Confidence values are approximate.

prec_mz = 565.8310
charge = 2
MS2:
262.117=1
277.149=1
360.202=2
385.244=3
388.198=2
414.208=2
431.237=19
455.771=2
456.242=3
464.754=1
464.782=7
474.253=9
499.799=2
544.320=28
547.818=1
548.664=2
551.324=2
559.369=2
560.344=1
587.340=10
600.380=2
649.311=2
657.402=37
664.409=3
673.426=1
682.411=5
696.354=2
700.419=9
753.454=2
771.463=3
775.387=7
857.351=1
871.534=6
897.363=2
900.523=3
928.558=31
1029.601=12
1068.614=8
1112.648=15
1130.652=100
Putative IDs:
- TTGK(+86.04)LIAQGR 90%
Modified residues: hydroxyisobutyrylation on K4 | Formula: C48H87N15O16 | Mass error: +1.7 ppm | Share of listed intensity explained: 82% | Bonds covered: 7 of 9 | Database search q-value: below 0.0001 | Residues the ladder does not order: Q8-R10
Fragment annotation: prec at 1130.65, y6 at 657.40, y8 at 928.56, y5 at 544.32, y4 at 431.24, y9 at 1029.60, b5 at 587.34, b4 at 474.25, b6 at 700.42, y8^2 at 464.78, y7 at 871.53, b6-H2O at 682.41, b7 at 771.46, b4-H2O at 456.24, int(GK(+86.04)L) at 385.24, b7-H2O at 753.45, y3 at 360.20, y4-NH3 at 414.21

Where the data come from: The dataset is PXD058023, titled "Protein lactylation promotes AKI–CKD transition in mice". Material from Mus musculus was analysed. Sample details: material: kidney. Proteins were digested with trypsin. Instrument for these spectra: timsTOF Pro. The software merged each recognised isotope cluster into one peak at charge 1.